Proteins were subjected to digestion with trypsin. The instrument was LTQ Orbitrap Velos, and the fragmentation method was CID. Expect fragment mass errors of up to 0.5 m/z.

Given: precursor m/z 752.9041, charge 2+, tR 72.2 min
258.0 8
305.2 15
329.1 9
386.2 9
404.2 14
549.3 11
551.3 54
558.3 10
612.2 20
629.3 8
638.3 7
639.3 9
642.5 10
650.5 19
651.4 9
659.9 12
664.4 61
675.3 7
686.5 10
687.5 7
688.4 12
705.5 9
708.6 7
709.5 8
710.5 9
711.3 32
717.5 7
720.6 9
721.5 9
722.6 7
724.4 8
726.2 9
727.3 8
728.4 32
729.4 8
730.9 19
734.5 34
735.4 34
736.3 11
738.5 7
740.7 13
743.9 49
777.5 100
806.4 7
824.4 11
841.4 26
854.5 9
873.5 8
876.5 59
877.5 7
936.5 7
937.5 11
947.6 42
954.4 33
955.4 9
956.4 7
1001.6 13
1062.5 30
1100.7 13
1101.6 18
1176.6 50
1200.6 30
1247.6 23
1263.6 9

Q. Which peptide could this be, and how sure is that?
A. DAAANDAVILFVGTK
Certainty: almost certain, 99%
Alternative assignments: n/a

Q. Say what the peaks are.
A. b3+ = 258.0, y3+ = 305.2, b4+ = 329.1, y4-H2O+ = 386.2, y4+ = 404.2, y5+ = 551.3, b6+ = 558.3, b7-NH3+ = 612.2, b7+ = 629.3, y13++ = 659.9, y6+ = 664.4, y14-H2O++ = 686.5, b8+ = 728.4, b8+ iso1 = 729.4, parent-H2O++ = 743.9, y7+ = 777.5, b9-NH3+ = 824.4, b9+ = 841.4, y8+ = 876.5, y8+ iso1 = 877.5, b10-H2O+ = 936.5, b10-NH3+ = 937.5, y9+ = 947.6, b10+ = 954.4, b10+ iso1 = 955.4, y10+ = 1062.5, b11+ = 1101.6, y11+ = 1176.6, b12+ = 1200.6, y12+ = 1247.6

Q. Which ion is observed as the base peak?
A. m/z 777.5 is y7+: the last 7 residues (ILFVGTK), charge 1+.

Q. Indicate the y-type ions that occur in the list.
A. y3, y4, y5, y6, y7, y8, y9, y10, y11, y12 and y13.